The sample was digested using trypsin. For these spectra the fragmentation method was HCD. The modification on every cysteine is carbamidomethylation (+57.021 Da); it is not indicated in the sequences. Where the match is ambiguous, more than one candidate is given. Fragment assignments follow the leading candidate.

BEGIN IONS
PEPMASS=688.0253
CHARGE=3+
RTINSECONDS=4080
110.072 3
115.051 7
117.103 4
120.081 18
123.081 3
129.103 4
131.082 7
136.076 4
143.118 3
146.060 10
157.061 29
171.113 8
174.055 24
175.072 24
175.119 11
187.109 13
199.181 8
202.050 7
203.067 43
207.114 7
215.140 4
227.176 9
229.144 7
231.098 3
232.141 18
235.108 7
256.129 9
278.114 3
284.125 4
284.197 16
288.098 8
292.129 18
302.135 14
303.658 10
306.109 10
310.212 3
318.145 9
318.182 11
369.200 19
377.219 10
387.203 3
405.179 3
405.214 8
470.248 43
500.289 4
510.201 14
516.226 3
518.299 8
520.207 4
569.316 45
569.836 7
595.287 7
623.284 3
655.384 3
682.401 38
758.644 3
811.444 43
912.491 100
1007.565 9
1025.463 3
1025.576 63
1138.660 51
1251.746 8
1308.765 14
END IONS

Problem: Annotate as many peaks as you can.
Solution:
175.119: y1 +R
232.141: y2 +G
369.200: y3 +H
470.248: y4 +T
569.316: y5 +V
682.401: y6 +I
811.444: y7 +E
912.491: y8 +T
1025.576: y9 +L
1138.660: y10 +L
569.836: y10++
1251.746: y11 +I
1308.765: y12 +G
203.067: b2 +SD
302.135: b3 +V
520.207: b4 +W[Dioxidation]
1007.565: y9-H2O
284.125: b3-H2O
175.072: a2
143.118: internal-GI-CO
171.113: internal-GI
199.181: internal-IL-CO
207.114: internal-SF-CO
215.140: internal-LT
227.176: internal-IL
231.098: internal-TE
235.108: internal-SF
278.114: internal-W[Dioxidation]S-CO
284.197: internal-GIL
288.098: internal-W[Dioxidation]S-H2O
292.129: internal-SFG
306.109: internal-W[Dioxidation]S
318.145: internal-VW[Dioxidation]
318.182: internal-FGI
405.179: internal-VW[Dioxidation]S
405.214: internal-SFGI
510.201: internal-W[Dioxidation]SFG
110.072: imm(H)
120.081: imm(F)

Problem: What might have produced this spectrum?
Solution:
1. SDVW[Dioxidation]SFGILLTEIVTHGR: 90%

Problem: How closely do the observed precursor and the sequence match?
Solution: The mass error is +0.5 ppm, as the calculated m/z is 688.0250.